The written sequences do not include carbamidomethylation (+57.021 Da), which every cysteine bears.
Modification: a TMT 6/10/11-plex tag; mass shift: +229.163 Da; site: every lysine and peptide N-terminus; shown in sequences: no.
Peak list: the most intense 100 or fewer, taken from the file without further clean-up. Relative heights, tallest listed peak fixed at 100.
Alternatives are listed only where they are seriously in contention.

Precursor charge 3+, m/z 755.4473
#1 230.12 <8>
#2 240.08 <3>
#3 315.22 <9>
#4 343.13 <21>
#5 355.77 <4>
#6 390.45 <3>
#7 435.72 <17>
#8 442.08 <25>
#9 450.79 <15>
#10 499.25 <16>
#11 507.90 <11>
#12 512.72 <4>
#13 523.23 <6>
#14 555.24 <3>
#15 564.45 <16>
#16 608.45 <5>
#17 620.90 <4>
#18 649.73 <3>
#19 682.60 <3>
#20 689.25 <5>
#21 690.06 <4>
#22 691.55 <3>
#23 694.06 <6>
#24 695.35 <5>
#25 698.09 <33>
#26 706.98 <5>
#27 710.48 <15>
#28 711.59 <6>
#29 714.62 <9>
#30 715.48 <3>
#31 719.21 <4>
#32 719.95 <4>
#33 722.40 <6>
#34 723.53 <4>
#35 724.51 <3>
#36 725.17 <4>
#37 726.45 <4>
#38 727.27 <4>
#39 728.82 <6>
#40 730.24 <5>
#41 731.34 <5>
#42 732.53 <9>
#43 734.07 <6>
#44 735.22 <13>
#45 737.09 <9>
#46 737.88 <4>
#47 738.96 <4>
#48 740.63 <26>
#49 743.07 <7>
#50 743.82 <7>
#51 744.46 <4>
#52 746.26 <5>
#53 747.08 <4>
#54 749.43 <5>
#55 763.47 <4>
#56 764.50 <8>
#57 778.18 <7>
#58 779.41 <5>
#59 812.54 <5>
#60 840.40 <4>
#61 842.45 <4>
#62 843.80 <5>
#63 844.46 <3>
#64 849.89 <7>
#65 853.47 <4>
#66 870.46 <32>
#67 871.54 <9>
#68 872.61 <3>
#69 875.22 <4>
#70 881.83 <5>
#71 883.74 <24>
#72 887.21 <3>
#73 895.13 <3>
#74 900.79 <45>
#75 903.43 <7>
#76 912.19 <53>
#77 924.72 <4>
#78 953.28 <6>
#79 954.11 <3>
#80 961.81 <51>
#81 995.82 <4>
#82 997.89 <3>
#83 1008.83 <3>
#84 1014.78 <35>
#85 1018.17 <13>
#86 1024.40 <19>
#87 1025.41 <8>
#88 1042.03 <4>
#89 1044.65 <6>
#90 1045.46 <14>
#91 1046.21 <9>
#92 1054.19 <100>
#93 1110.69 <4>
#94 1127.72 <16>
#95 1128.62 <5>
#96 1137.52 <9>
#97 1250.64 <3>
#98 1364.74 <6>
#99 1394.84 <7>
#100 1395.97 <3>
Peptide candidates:
* LVGPNCPGIINPATKVR | 0.99
Elemental formula: C95[13C]8H176N26[15N]2O26S
Theoretical neutral mass: 2263.3240 Da
Mass error: -1.8 ppm
Source protein: Succinate--CoA ligase [ADP-forming] subunit alpha, mitochondrial (LSC1, P53598)
Location: 148-164
Protein's organism: Saccharomyces cerevisiae
Stretches of unproven order: P4-N5, P7-G8, P12-A13, T14-V16
Fragment annotation:
m/z 315.22: a1
m/z 343.13: b1
m/z 435.72: b6(2+)
m/z 442.08: b2
m/z 450.79: y6(2+)
m/z 499.25: b3
m/z 507.90: y7(2+)
m/z 564.45: y8(2+)
m/z 620.90: y9(2+)
m/z 698.09: y11(2+)
m/z 710.48: b5
m/z 711.59: b5+i
m/z 732.53: y4
m/z 870.46: b6
m/z 871.54: b6+i
m/z 883.74: y14(2+)
m/z 900.79: y6
m/z 912.19: y15(2+)
m/z 961.81: y16(2+)
m/z 1014.78: y7
m/z 1024.40: b8
m/z 1025.41: b8+i
m/z 1045.46: b16(2+)
m/z 1127.72: y8
m/z 1128.62: y8+i
m/z 1137.52: b9
m/z 1250.64: b10
m/z 1364.74: b11
m/z 1394.84: y11
m/z 1395.97: y11+i

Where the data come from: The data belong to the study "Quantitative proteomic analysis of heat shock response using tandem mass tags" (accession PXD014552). The sample was obtained from Saccharomyces cerevisiae. Yeast proteome changes during the heat shock response were quantified with TMT 2-plex labelling to assess the precision of peptide-level quantitation using multinotch MS3. Each labelled mix combines two conditions, was fractionated by basic-pH reversed-phase chromatography, and was analysed as a series of fractions; three such experiments were run. Experimental condition: run type: fraction series; method: TMT 2-plex, multinotch SPS-MS3, Orbitrap Fusion; fraction: super-fraction 6. Fragments were measured at unit resolution, so match them within 0.5 m/z.